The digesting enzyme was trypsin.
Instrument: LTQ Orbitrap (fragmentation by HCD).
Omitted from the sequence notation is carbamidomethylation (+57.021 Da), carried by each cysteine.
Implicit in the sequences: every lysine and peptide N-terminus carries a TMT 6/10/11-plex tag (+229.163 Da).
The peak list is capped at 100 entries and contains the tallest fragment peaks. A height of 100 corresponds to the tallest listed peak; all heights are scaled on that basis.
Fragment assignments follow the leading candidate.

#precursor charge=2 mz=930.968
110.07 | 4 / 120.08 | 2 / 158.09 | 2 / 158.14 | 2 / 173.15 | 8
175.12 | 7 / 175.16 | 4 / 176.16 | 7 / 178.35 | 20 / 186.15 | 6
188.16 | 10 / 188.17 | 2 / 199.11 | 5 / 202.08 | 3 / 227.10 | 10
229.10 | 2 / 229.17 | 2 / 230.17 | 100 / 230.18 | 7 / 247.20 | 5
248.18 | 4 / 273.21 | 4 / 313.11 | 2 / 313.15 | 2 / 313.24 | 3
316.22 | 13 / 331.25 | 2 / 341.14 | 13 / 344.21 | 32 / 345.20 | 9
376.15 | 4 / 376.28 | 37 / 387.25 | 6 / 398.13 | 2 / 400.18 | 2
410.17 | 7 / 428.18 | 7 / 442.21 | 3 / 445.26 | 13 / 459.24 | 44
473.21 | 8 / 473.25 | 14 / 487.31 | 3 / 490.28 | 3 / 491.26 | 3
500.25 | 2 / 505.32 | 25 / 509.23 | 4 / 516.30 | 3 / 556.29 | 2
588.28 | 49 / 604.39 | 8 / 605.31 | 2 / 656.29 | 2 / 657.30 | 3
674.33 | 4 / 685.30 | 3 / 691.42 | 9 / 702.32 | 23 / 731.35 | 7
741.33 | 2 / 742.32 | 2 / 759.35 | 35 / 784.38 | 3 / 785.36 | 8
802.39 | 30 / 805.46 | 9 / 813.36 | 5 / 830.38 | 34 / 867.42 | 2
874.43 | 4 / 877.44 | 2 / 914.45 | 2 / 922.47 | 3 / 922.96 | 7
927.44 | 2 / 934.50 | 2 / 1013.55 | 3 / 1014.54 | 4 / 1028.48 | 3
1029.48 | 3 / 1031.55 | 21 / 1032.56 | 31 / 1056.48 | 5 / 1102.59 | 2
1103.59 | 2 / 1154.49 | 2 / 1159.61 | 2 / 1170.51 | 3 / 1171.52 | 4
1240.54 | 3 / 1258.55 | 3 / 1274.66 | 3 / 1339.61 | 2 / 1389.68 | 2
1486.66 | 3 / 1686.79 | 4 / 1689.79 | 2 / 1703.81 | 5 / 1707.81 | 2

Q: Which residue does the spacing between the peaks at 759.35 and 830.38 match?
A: The gap equals 71.03 and corresponds to alanine (A), which has a residue mass of 71.04.

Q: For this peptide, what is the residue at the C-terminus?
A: Lysine, written K.

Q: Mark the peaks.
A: 230.17 -> whole tag | 588.28 -> b3+ | 459.24 -> y6-NH3++ | 376.28 -> y1+ | 759.35 -> b5+ | 830.38 -> b6+ | 344.21 -> b1+ | 802.39 -> a6+ | 505.32 -> y2+ | 702.32 -> b4+ | 1031.55 -> y7+ | 473.25 -> b2+ | 445.26 -> a2+ | 316.22 -> a1+ | 341.14 -> internal-PEN | 227.10 -> internal-PE | 691.42 -> y4+ | 805.46 -> y5+ | 604.39 -> y3+ | 731.35 -> a5+ | 428.18 -> internal-PENS | 1056.48 -> b8+ | 199.11 -> internal-PE-CO | 813.36 -> b6-NH3+ | 674.33 -> a4+ | 1014.54 -> y7-NH3+ | 1171.52 -> b9+ M+1 | 1170.51 -> b9+ | 1029.48 -> a8+ M+1 | 1028.48 -> a8+ | 685.30 -> b4-NH3+ | 1013.55 -> y7-H2O+ | 487.31 -> y2-H2O+ | 202.08 -> internal-NS | 1159.61 -> y9+ | 927.44 -> b7+ | 1103.59 -> y8+ M+1 | 934.50 -> y6+ | 742.32 -> b5-NH3+ | 741.33 -> b5-H2O+ | 656.29 -> internal-PENSVE | 1102.59 -> y8+

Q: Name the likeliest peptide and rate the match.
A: NEDNGAPENSVEK [99%]